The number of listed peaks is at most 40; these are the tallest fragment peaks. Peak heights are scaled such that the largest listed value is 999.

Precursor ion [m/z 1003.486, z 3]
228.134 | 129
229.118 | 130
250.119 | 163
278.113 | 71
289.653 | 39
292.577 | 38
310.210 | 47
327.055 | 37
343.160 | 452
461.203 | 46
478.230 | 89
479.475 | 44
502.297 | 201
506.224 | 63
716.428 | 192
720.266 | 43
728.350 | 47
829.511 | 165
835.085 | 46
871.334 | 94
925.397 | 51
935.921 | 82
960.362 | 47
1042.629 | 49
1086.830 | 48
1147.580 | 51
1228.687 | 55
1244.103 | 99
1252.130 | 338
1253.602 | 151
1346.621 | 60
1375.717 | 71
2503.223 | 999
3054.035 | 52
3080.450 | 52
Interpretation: NIN[+0.9840]YPNDSEDNVKEFADNVITIGAINK (confidence 45%); else N[+0.9840]INYPNDSEDNVKEFADNVITIGAINK (confidence 45%)
The peaks do not settle the modification site.
Taxon: Flavobacterium johnsoniae
Annotation for the first candidate: 502.297 y5, 716.428 y7, 829.511 y8, 1042.629 y10, 1228.687 y12, 2503.223 y23, 1252.130 y23²⁺, 228.134 b2, 343.160 b3, 506.224 b4, 478.230 a4, 229.118 int. IN[+0.9840]

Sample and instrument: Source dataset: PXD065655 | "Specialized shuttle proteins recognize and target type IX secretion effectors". Organism of origin: Flavobacterium johnsoniae. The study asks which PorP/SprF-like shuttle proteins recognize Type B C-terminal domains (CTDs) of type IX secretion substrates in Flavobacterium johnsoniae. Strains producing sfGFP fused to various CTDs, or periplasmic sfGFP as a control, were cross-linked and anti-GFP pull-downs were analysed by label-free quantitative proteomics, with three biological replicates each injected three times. Experimental condition: strain: CJ1827 (streptomycin-resistant derivative of ATCC 17061); material: cell lysate; medium: Casitone Yeast Extract (CYE); extract: anti-GFP co-immunoprecipitation after DSSO cross-linking. Protease used: trypsin. The instrument used was Q Exactive Plus. Note that fragments of known charge are reported as if singly charged.